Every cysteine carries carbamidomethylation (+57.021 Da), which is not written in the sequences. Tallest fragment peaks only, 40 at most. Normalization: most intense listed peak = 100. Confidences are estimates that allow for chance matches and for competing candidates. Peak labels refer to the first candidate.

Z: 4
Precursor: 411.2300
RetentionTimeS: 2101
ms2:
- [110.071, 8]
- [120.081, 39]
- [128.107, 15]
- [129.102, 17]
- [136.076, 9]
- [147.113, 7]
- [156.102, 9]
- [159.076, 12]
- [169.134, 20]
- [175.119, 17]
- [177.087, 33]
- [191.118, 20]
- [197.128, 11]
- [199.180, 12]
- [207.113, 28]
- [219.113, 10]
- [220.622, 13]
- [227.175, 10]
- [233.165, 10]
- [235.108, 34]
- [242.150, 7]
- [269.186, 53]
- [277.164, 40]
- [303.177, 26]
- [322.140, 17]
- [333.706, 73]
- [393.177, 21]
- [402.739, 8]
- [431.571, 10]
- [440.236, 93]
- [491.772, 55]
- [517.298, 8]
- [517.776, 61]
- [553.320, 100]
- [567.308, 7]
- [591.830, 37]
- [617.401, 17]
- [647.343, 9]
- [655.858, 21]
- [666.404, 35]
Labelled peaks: y1 = 175.119; y2 = 303.177; y3 = 440.236; y3++ = 220.622; y7++ = 491.772; y9++ = 591.830; y10++ = 655.858; b2 = 219.113; y10-NH3++ = 647.343; a2 = 191.118; imm H = 110.071; imm F = 120.081
Proposed sequence: AFIQSICLIRHQR
Chance of being right: 98%
Other contenders: n/a
Modified residues: only the fixed ones
Monoisotopic mass: 1640.8933 Da
Intensity explained: 34%
Bonds covered: 7 of 12
Neutral mass: 1640.891 Da

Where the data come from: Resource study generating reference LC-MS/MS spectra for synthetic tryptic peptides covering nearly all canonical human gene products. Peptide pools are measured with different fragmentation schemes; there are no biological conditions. Fragmentation mode: HCD. Sample: chemically synthesised peptides.